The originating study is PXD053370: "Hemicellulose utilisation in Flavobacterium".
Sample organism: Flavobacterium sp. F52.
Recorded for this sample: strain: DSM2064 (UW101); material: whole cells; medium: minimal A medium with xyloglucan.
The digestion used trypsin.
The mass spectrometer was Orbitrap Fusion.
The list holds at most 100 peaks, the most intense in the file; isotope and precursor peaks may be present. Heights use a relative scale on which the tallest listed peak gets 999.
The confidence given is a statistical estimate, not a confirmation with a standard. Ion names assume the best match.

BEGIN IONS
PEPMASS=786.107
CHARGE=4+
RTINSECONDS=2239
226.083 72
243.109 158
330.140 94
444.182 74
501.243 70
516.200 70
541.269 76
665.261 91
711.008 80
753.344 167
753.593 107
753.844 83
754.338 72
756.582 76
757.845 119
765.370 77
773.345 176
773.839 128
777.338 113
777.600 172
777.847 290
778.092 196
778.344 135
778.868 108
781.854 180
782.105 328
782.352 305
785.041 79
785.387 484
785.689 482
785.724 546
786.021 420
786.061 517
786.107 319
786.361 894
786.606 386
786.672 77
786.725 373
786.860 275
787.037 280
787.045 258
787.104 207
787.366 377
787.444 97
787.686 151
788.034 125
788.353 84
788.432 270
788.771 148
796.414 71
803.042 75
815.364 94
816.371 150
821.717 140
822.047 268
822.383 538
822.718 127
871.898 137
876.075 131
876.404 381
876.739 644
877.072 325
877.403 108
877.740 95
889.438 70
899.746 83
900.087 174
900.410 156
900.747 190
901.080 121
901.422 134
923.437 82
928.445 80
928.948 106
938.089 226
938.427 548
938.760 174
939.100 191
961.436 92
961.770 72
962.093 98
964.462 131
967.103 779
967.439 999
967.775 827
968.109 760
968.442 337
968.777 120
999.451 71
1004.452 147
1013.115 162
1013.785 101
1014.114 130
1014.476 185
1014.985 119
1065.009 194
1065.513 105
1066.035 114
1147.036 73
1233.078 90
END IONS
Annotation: 226.083 b2-17, 243.109 b2, 330.140 b3, 444.182 b4, 757.845 y13(2+), 781.854 precursor-17(4+), 782.105 precursor-17(4+) isotope, 782.352 precursor-17(4+) 2nd isotope, 786.107 precursor(4+), 786.361 precursor(4+) isotope, 786.606 precursor(4+) 2nd isotope, 786.860 precursor(4+) 3rd isotope, 803.042 y21(3+), 815.364 y14(2+), 822.047 y22(3+), 822.383 y22(3+) isotope, 822.718 y22(3+) 2nd isotope, 871.898 y15(2+), 876.404 y23(3+), 876.739 y23(3+) isotope, 877.072 y23(3+) 2nd isotope, 877.403 y23(3+) 3rd isotope, 900.087 y24(3+), 928.445 y16(2+), 928.948 y16(2+) isotope, 938.089 y25(3+), 938.427 y25(3+) isotope, 938.760 y25(3+) 2nd isotope, 939.100 y25(3+) 3rd isotope, 967.103 y26(3+), 967.439 y26(3+) isotope, 967.775 y26(3+) 2nd isotope, 968.109 y26(3+) 3rd isotope, 1014.476 y18(2+), 1014.985 y18(2+) isotope, 1065.009 y19(2+), 1065.513 y19(2+) isotope, 1147.036 b20(2+)
Possible peptides:
  NQSNAYGN(+0.98)YTTAILDRWHGEGSSNTMPR (confidence 0.65)
  NQSNAYGNYTTAILDRWHGEGSSNTMPR picked at isotope +1 (confidence 0.20)
  something unlisted (confidence 0.15)
The 1 Da shift has two readings: isotope or deamidation.
Observed mass: 3140.399 Da